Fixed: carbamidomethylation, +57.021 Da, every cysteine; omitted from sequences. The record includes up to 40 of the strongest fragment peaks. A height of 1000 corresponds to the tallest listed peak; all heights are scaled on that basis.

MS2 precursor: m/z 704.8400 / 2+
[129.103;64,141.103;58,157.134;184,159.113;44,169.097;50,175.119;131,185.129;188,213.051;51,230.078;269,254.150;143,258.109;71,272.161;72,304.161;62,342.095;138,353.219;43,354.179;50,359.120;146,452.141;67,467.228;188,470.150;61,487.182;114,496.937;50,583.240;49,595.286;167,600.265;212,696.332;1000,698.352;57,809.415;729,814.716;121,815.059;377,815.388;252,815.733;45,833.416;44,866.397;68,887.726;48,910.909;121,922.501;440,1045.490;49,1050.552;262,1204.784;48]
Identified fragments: y5 (696.332), y6 (809.415), y7 (922.501), b2 (230.078), y8 (1050.552), b5 (600.265), y3 (467.228), y4 (595.286), b3 (359.120), b3-NH3 (342.095), y1 (175.119), b4 (487.182), internal EQ (258.109), y2 (304.161), b4-NH3 (470.150), b2-NH3 (213.051), b5-NH3 (583.240)
Peptide matches: {"DNEQLLTQYER": 0.50, "DNEQLITQYER": 0.50}
Mass alone cannot separate the I and L versions.
Observed mass: 1407.665 Da

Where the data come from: The material is from Homo sapiens. Fragmentation: HCD.